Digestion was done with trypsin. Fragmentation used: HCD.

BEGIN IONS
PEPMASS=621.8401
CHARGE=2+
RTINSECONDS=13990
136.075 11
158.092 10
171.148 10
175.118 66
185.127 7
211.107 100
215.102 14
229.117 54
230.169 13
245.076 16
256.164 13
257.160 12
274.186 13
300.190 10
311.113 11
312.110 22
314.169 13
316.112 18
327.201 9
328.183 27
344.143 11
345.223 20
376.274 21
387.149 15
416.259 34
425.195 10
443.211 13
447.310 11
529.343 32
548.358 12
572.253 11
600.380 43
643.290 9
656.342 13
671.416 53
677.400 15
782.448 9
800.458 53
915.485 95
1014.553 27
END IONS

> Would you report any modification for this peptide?
Yes, the peptide is modified: acetylation on the N-terminus.

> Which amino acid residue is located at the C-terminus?
Arginine (R)

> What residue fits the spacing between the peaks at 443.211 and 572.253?
Spacing 129.042 -> glutamate (E), residue mass 129.043.

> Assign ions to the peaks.
158.092: y1-17
175.118: y1
185.127: int(AL)
211.107: b2-18
215.102: int(VD)
229.117: b2
245.076: int(DE)
256.164: int(AAL)
257.160: y2-17
274.186: y2
300.190: a3
314.169: int(VVD)
316.112: int(DEA)
327.201: int(AALA)
328.183: b3
344.143: int(VDE)
345.223: y3
387.149: int(DEAA)
416.259: y4
443.211: b4
529.343: y5
572.253: b5
600.380: y6
643.290: b6
671.416: y7
782.448: y8-18
800.458: y8
915.485: y9
1014.553: y10

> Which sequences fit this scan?
[Acetyl]-SVVDEAALAAVR (confidence 0.99)

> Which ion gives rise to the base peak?
The peak at m/z 211.107 is the ion b2-18, which here means the first 2 residues (SV), charge 1+ after loss of water.